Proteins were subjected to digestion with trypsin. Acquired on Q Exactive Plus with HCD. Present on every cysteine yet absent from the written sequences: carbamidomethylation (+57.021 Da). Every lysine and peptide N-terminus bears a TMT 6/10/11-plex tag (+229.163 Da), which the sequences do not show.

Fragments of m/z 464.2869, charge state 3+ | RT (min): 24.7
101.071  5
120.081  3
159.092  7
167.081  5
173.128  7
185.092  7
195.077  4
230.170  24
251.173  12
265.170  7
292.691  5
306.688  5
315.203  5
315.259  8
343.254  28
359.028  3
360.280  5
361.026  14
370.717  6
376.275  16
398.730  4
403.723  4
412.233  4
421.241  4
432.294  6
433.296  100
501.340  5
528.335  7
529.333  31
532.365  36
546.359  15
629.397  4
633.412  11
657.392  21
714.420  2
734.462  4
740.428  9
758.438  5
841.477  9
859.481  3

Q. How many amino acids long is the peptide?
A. The peptide is 8 residues long.

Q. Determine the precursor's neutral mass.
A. The m/z less the proton mass (1.00728), all multiplied by 3, is 1389.839 Da.

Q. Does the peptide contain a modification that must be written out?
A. No reportable modification.

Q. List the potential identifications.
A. LWQTTVGK
Confidence: 99%
Close rivals: none in contention

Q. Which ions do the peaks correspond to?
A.
* 101.071 = immonium Q
* 159.092 = immonium W
* 230.170 = cleaved tag
* 315.259 = a1
* 343.254 = b1
* 376.275 = y1
* 433.296 = y2
* 501.340 = a2
* 529.333 = b2
* 532.365 = y3
* 629.397 = a3
* 633.412 = y4
* 657.392 = b3
* 734.462 = y5
* 740.428 = b4-H2O
* 758.438 = b4
* 841.477 = b5-H2O
* 859.481 = b5

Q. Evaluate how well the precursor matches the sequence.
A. m/z (calc) = 464.2868; error = +0.2 ppm.

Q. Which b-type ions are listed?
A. b1, b2, b3, b4 and b5.

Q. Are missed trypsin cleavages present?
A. There are none.

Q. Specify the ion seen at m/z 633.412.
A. Peak m/z 633.412 -> y4: the last 4 residues (TVGK), charge 1+.